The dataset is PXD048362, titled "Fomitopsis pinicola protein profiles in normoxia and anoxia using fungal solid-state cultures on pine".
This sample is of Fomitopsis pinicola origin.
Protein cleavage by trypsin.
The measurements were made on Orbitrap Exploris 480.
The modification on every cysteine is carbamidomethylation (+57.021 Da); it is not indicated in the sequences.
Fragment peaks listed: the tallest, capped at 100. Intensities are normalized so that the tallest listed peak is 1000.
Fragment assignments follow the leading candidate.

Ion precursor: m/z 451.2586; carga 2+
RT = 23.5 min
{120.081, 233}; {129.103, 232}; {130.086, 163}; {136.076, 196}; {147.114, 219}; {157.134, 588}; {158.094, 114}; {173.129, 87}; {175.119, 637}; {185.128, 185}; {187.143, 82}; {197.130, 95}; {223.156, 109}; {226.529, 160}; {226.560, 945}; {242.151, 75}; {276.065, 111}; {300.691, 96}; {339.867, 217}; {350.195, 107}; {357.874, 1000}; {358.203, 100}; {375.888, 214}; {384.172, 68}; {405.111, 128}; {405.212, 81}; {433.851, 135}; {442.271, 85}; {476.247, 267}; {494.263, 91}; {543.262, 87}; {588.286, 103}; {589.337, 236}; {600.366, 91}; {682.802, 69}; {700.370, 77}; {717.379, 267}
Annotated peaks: y1 (175.119) | a2 (157.134) | y4 (476.247) | y6 (717.379) | y5 (589.337) | b2 (185.128) | y1-NH3 (158.094) | y6-H2O++ (350.195) | y3 (405.212) | y6-NH3 (700.370)
Leading candidate: AIQIATER
Match probability: 99%
Formula: C38H68N12O13
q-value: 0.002
Order not fixed by the main ion series: A1-I2, T6-E7